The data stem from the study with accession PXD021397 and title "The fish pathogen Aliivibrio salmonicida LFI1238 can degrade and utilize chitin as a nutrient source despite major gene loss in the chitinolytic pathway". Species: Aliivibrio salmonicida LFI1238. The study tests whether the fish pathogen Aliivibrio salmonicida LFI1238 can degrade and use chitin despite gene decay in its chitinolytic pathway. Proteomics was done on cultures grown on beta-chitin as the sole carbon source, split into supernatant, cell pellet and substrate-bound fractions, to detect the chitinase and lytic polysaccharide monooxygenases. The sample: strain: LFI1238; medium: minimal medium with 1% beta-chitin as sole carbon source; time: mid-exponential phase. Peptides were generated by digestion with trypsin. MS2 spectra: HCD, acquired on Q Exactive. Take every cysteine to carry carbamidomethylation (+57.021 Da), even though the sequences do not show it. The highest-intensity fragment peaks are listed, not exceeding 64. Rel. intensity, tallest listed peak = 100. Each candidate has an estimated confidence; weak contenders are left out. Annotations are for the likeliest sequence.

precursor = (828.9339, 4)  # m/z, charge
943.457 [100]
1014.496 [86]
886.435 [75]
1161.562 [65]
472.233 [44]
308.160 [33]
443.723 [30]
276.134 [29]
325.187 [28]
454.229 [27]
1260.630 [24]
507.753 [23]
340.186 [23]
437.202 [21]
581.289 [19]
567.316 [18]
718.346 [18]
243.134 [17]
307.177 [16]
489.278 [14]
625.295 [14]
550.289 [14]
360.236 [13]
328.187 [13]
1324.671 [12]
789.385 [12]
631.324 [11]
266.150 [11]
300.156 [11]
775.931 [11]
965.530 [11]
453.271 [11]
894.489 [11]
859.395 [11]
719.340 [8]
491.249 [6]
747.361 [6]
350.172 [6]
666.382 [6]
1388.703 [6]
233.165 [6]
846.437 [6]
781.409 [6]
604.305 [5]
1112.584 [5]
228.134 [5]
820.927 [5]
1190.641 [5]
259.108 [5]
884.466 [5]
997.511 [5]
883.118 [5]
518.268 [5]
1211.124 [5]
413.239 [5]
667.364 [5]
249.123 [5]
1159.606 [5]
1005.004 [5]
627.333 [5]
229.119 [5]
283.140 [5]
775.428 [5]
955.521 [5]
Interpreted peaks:
360.24: y3
489.28: y4
604.31: y5
718.35: y6
789.39: y7
886.44: y8
443.72: y8^2
943.46: y9
472.23: y9^2
1014.50: y10
507.75: y10^2
1161.56: y11
581.29: y11^2
1260.63: y12
1388.70: y13
883.12: y24^3
325.19: b3
454.23: b4
567.32: b5
666.38: b6
781.41: b7
894.49: b8
965.53: b9
775.43: b14^2
307.18: b3-18
308.16: b3-17
437.20: b4-17
550.29: b5-17
228.13: int. QV
229.12: int. DI
243.13: int. LE
276.13: int. FQ
283.14: int. PAN
300.16: int. DIA
328.19: int. LVD
340.19: int. PLE
413.24: int. IADL
453.27: int. PLEL
667.36: int. PLELVD
Likeliest peptide: NPLELVDIADLLKDVEFQVFAGPANDEKGR
Probability: 99%
Alternative assignments: none in contention
Mods: none; Molecular formula: C148H234N38O48; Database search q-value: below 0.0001; From protein: Aspartate--tRNA ligase (aspS, B6EGJ1); Location: 288-317; Precursor neutral mass: 3311.706 Da